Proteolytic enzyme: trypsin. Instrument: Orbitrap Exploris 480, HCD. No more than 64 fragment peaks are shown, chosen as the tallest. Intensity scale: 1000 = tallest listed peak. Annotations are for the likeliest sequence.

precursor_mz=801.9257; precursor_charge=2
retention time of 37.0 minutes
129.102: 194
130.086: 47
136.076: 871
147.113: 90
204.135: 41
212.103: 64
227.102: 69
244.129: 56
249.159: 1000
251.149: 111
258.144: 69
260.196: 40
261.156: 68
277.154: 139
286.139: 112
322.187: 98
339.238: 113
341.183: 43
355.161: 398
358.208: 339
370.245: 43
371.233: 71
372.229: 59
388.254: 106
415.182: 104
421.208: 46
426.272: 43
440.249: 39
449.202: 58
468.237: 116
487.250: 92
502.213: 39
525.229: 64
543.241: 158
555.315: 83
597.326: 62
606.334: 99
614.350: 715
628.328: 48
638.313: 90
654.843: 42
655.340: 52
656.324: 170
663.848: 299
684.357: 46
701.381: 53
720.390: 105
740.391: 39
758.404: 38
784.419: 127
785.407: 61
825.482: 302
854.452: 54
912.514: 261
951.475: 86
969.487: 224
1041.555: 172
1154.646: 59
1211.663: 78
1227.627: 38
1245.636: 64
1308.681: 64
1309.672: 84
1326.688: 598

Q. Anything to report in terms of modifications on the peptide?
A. No, nothing to report.

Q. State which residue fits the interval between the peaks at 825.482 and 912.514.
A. The interval measures 87.032 and matches serine (S), residue mass 87.032.

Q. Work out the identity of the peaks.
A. a2 249.159, Y immonium 136.076, y12 1326.688, y3 358.208, y7 825.482, y12++ 663.848, y8 912.514, y1-H2O 129.102, y9 1041.555, b2 277.154, internal-PLK 339.238, internal-IDG 286.139, y13++ 720.390, internal-DGLE 415.182, y11++ 606.334, y4 487.250, y1 147.113, y12-NH3 1309.672, y11 1211.663, internal-KE 258.144, internal-EP 227.102, y2 261.156, y12-H2O 1308.681, b11 1245.636, internal-PN 212.103, y10 1154.646, b4 449.202, y2-NH3 244.129, y12-NH3++ 655.340, y1-NH3 130.086, a4 421.208, y3-NH3 341.183, internal-SPLK 426.272, y12-H2O++ 654.843, b11-H2O 1227.627

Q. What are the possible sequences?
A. YIDGLESPLKEPNK (very strong)

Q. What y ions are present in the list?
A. y1, y2, y3, y4, y7, y8, y9, y10, y11, y12 and y13.